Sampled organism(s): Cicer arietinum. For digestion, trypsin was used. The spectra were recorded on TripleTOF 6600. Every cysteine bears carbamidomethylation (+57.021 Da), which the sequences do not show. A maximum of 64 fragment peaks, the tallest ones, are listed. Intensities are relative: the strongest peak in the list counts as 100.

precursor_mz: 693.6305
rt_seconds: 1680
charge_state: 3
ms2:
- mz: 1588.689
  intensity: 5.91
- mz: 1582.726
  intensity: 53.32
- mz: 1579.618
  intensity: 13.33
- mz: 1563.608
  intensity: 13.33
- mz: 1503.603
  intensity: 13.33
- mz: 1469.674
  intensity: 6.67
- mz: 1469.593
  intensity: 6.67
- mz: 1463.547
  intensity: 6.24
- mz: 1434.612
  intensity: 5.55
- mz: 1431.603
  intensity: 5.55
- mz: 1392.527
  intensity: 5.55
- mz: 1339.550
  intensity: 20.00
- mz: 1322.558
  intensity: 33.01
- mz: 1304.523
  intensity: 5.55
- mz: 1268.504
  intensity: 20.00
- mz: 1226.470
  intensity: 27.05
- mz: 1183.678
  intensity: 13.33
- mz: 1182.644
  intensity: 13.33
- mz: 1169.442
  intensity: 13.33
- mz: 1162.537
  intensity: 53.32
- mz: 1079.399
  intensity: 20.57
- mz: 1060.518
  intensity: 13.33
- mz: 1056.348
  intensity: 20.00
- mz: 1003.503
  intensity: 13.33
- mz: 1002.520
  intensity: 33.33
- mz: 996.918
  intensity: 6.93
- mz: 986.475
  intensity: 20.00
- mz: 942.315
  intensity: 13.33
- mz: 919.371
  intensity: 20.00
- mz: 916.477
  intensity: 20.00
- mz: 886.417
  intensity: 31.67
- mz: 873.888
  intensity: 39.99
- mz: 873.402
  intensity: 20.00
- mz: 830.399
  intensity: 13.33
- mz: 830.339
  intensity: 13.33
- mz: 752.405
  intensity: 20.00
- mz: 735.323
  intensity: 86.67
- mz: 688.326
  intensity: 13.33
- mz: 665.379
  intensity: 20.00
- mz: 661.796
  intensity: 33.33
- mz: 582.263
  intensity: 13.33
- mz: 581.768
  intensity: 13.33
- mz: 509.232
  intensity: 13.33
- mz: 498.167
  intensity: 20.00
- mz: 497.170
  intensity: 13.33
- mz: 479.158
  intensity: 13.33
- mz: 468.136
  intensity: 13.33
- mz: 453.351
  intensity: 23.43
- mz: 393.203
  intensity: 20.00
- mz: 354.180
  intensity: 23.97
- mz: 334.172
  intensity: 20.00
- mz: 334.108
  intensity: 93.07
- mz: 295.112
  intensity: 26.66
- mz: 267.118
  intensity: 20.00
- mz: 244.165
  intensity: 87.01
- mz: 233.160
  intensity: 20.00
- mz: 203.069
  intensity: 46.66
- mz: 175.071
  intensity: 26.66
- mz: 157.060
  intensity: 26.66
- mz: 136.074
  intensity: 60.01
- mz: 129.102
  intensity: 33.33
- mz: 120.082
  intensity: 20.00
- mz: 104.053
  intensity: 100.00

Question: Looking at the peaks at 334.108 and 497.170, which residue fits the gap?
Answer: The difference is 163.062, which corresponds to tyrosine (Y), residue mass 163.063.

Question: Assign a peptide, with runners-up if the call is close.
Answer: SDMYLFCCSYSHNVAPK 0.99

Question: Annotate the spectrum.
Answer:
mz,ion
104.053,M immonium
120.082,F immonium
129.102,y_1-18
136.074,Y immonium
175.071,a_2
203.069,b_2
244.165,y_2
267.118,MY-28 internal
295.112,MY internal
334.108,b_3
468.136,FCC internal
479.158,b_4-18
497.170,b_4
498.167,CSYS internal
581.768,y_10(2+)
661.796,y_11(2+)
665.379,y_6
735.323,y_12(2+)
752.405,y_7
873.402,y_14(2+)
1002.520,y_9
1162.537,y_10
1322.558,y_11
1582.726,y_13

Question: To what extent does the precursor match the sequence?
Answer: Theoretical m/z = 693.6305, thus error = 0.0 ppm.

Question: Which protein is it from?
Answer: Guanosine nucleotide diphosphate dissociation inhibitor (gdi, O65744), residues 331 to 347.

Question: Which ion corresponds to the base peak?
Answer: The ion M immonium accounts for m/z 104.053: the immonium ion of methionine.

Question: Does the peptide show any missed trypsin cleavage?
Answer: No, none.